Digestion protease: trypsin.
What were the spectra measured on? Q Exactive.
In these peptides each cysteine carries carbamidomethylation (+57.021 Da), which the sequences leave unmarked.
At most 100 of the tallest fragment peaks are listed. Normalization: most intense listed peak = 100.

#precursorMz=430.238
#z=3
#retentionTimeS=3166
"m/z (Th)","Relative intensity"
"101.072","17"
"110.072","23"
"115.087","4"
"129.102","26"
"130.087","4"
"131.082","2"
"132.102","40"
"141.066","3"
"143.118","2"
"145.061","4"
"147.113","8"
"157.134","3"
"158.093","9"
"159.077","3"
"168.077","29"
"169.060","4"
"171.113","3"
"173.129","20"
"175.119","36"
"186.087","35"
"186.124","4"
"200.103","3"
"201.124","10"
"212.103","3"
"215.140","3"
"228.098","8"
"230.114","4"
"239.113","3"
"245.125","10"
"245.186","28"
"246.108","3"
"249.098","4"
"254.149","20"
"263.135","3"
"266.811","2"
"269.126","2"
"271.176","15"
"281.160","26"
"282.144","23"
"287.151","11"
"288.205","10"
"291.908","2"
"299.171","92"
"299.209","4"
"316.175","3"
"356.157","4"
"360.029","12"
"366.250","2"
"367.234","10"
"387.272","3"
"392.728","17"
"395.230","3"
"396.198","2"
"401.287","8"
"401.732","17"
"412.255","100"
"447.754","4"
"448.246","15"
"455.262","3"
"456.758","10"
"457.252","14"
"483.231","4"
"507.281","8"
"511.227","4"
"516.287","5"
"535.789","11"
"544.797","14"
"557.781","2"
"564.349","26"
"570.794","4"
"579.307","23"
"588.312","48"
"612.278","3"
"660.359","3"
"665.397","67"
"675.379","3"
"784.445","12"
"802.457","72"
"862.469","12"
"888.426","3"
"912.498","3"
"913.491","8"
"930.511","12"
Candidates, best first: {"ISGTQHTYILR": 0.99}
Modified residues: none
Calculated mass: 1287.6935 Da
Matched intensity: 48%
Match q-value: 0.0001
Residues whose order the peaks leave open: none
Peak labels: y1 (175.119) | y2 (288.205) | y3 (401.287) | y4 (564.349) | y5 (665.397) | y6 (802.457) | y6(2+) (401.732) | y7 (930.511) | y8(2+) (516.287) | y9(2+) (544.797) | y10(2+) (588.312) | b2 (201.124) | b8 (888.426) | y1-NH3 (158.093) | y2-NH3 (271.176) | y6-H2O (784.445) | y6-H2O(2+) (392.728) | y7-H2O (912.498) | y7-NH3 (913.491) | y7-H2O(2+) (456.758) | y7-NH3(2+) (457.252) | y8-H2O(2+) (507.281) | y9-H2O(2+) (535.789) | y10-H2O(2+) (579.307) | a2 (173.129) | int(GT-CO) (131.082) | int(GT-H2O) (141.066) | int(SG) (145.061) | int(GT) (159.077) | int(TQ-H2O) (212.103) | int(SGT-H2O) (228.098) | int(TQ) (230.114) | int(HT) (239.113) | int(SGT) (246.108) | Q immonium (101.072) | H immonium (110.072)